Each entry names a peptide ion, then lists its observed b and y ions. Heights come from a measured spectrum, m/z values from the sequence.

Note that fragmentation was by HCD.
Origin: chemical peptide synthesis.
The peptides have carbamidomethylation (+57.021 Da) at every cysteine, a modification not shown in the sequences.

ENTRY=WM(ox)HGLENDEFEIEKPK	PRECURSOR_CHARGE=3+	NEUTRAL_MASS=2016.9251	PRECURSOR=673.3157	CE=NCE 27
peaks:
147.113 -> 6 (y1) | 244.166 -> 42 (y2) | 307.697 -> 6 (y5(2+)) |
334.122 -> 25 (b2) | 372.219 -> 2 (y6(2+)) | 372.261 -> 20 (y3) |
385.668 -> 3 (b6(2+)) | 442.690 -> 6 (b7(2+)) | 445.753 -> 34 (y7(2+)) |
471.181 -> 7 (b3) | 500.203 -> 43 (b8(2+)) | 501.303 -> 36 (y4) |
510.274 -> 11 (y8(2+)) | 528.202 -> 2 (b4) | 564.724 -> 33 (b9(2+)) |
567.787 -> 6 (y9(2+)) | 614.387 -> 64 (y5) | 638.259 -> 8 (b10(2+)) |
641.286 -> 9 (b5) | 702.780 -> 18 (b11(2+)) | 743.430 -> 73 (y6) |
745.872 -> 2 (y12(2+)) | 759.322 -> 4 (b12(2+)) | 770.329 -> 13 (b6) |
774.383 -> 23 (y13(2+)) | 842.912 -> 100 (y14(2+)) | 884.372 -> 7 (b7) |
890.498 -> 56 (y7) | 916.430 -> 9 (y15(2+)) | 936.417 -> 6 (b15(2+)) |
999.399 -> 16 (b8) | 1019.541 -> 10 (y8) | 1128.442 -> 29 (b9) |
1134.568 -> 5 (y9) | 1248.611 -> 2 (y10) | 1275.510 -> 4 (b10) |
1404.552 -> 5 (b11)
//

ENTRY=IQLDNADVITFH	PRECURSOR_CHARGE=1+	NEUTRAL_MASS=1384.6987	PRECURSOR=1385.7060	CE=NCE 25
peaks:
156.077 -> 11 (y1) | 404.193 -> 24 (y3) | 517.277 -> 64 (y4) |
616.345 -> 76 (y5) | 731.372 -> 34 (y6) | 770.368 -> 35 (b7) |
802.409 -> 16 (y7) | 869.436 -> 75 (b8) | 916.452 -> 72 (y8) |
982.520 -> 85 (b9) | 1031.479 -> 20 (y9) | 1083.568 -> 45 (b10) |
1144.563 -> 29 (y10) | 1230.636 -> 100 (b11)
//

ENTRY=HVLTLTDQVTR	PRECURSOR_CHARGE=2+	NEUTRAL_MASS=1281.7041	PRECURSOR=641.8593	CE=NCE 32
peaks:
175.119 -> 5 (y1) | 237.135 -> 77 (b2) | 276.167 -> 1 (y2) |
350.219 -> 8 (b3) | 375.235 -> 1 (y3) | 416.730 -> 1 (y7(2+)) |
451.266 -> 3 (b4) | 503.294 -> 16 (y4) | 564.350 -> 2 (b5) |
618.321 -> 4 (y5) | 665.398 -> 1 (b6) | 719.368 -> 12 (y6) |
780.425 -> 2 (b7) | 832.452 -> 11 (y7) | 908.484 -> 1 (b8) |
933.500 -> 28 (y8) | 1007.552 -> 1 (b9) | 1046.584 -> 100 (y9) |
1108.600 -> 1 (b10) | 1145.652 -> 19 (y10)
//

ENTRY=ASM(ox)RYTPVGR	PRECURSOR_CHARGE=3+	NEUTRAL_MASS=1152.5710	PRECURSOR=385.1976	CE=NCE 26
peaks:
159.076 -> 5 (b2) | 175.119 -> 8 (y1) | 214.634 -> 22 (y4(2+)) |
232.140 -> 7 (y2) | 313.142 -> 3 (b5(2+)) | 331.209 -> 10 (y3) |
363.666 -> 7 (b6(2+)) | 424.741 -> 2 (y7(2+)) | 428.262 -> 100 (y4) |
462.213 -> 3 (b4) | 498.258 -> 17 (y8(2+)) | 529.309 -> 4 (y5) |
541.774 -> 26 (y9(2+)) | 625.276 -> 4 (b5) | 726.324 -> 10 (b6)
//